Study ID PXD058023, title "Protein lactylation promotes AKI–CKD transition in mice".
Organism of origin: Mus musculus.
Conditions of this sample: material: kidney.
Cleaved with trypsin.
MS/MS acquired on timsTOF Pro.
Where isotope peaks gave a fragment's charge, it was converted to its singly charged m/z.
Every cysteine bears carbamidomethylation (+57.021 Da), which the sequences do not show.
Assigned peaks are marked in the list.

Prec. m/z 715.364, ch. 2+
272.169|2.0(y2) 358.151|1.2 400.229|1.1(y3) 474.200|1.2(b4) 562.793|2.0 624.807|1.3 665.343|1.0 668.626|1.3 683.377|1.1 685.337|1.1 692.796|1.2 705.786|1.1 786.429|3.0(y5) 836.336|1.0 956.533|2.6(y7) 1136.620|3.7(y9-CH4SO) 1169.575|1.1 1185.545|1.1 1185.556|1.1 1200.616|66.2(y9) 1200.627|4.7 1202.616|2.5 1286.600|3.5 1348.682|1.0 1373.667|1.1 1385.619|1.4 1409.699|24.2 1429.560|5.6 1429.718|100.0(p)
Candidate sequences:
  TQPM[+15.9949]GLWK[+72.0211]QPR: strong
PTMs: oxidation on M4 and lactylation on K8
Elemental formula: C63H100N18O18S
Bonds covered: 5 of 10
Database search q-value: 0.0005
Taxon: Mus musculus
Residues whose order the peaks leave open: T1-Q2, P3-M4, G5-L6, W7-K8, P10-R11